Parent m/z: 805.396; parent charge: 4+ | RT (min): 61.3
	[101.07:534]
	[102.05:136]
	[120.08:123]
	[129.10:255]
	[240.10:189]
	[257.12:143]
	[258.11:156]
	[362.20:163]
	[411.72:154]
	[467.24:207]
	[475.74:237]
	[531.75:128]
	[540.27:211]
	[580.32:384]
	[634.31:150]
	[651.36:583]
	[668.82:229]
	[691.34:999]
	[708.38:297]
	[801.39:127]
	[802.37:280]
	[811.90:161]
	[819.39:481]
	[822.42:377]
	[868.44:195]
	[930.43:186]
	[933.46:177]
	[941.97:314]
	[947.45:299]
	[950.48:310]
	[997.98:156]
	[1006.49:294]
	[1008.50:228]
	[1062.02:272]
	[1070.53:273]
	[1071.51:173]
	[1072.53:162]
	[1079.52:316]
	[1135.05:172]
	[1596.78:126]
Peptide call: RFYLAGNQEQEFLKYQQQQQGGSQSQK
Certainty: 99%
Modifications: none | Formula: C140H212N42O46 | Bonds covered: 18 of 26 | Neutral mass: 3217.555 Da
Ion assignments: {"y3": 362.20, "y6": 634.31, "y7": 691.34, "y8": 819.39, "y9": 947.45, "y14++": 811.90, "y15++": 868.44, "y16++": 941.97, "y17++": 1006.49, "y18++": 1070.53, "y19++": 1135.05, "b3": 467.24, "b4": 580.32, "b5": 651.36, "b6": 708.38, "b7": 822.42, "b7++": 411.72, "b8": 950.48, "b8++": 475.74, "b9": 1079.52, "b9++": 540.27, "b11++": 668.82, "b13": 1596.78, "b16++": 1008.50, "b17++": 1072.53, "y1-H2O": 129.10, "y8-NH3": 802.37, "y9-NH3": 930.43, "y17-NH3++": 997.98, "y18-NH3++": 1062.02, "b8-NH3": 933.46, "b9-NH3++": 531.75, "int. QE-H2O": 240.10, "int. QQ": 257.12, "int. QE": 258.11, "imm. Q": 101.07, "imm. E": 102.05, "imm. F": 120.08}

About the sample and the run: Conditions of this sample: material: tempeh; extract: SDS lysate, S-Trap tryptic peptides. Proteins were proteolysed with trypsin. Setup: Orbitrap Exploris 480, HCD.